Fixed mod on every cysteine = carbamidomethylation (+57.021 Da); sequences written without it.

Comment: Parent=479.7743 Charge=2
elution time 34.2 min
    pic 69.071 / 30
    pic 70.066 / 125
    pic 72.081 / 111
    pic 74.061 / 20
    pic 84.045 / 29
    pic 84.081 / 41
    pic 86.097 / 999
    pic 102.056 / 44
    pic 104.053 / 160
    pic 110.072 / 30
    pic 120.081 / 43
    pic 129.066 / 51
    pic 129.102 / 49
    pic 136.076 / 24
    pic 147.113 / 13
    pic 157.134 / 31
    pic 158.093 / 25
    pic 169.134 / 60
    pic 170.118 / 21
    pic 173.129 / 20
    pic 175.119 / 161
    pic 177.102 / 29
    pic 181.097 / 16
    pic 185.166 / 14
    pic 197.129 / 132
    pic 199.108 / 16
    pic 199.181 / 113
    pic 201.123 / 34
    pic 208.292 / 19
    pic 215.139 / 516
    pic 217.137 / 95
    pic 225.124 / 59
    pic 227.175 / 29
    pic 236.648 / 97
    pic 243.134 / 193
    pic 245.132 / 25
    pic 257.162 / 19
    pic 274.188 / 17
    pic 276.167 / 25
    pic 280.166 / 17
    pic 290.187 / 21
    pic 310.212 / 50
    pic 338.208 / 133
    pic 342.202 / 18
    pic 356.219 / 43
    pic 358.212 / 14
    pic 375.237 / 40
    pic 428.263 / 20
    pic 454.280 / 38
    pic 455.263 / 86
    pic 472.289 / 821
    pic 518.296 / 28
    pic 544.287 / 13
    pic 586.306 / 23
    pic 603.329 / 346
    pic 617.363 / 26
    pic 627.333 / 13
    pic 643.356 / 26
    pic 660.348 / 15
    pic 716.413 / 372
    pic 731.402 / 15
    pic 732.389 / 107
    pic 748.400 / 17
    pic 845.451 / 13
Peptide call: EIIMPTVR 99%
Mods: none
Monoisotopic mass: 957.5317 Da
Mass error: +2.4 ppm
Intensity explained: 80%
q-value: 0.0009
Neutral mass: 957.534 Da
What each peak is:
Imm-L/I 86.097
y4 472.289
a2 215.139
y6 716.413
y5 603.329
b2 243.134
y1 175.119
Imm-M 104.053
b3-H2O 338.208
Imm-P 70.066
Imm-V 72.081
y4++ 236.648
int(IM-CO) 217.137
y4-NH3 455.263
b2-H2O 225.124
a1 102.056
b3 356.219
y3 375.237
y4-H2O 454.280
int(TV) 201.123
Imm-E-H2O 84.045
y1-NH3 158.093
int(IM) 245.132
y5-NH3 586.306
int(TV-CO) 173.129
Imm-T 74.061
y2-NH3 257.162
y2 274.188
int(PT-H2O) 181.097
int(PT) 199.108
y3-NH3 358.212
Further peaks fit a co-eluting peptide: LIDVIETR [z=2] - b2 227.175, y2 276.167, b3 342.202, y4 518.296, y5 617.363, y6 732.389

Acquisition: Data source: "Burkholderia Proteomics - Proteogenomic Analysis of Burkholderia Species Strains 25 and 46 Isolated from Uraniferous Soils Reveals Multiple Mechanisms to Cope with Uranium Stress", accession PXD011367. Derived from Burkholderia sp. H5.7(2011). Recorded for this sample: strain: SRS-46; genome: SAMN08567954; material: cells; treatment: untreated (no uranium); dose: 0 µM uranium; time: 1 day; medium: 4 M medium with 0.04% yeast extract. Enzyme used for proteolysis: trypsin. Note that the instrument was Q Exactive.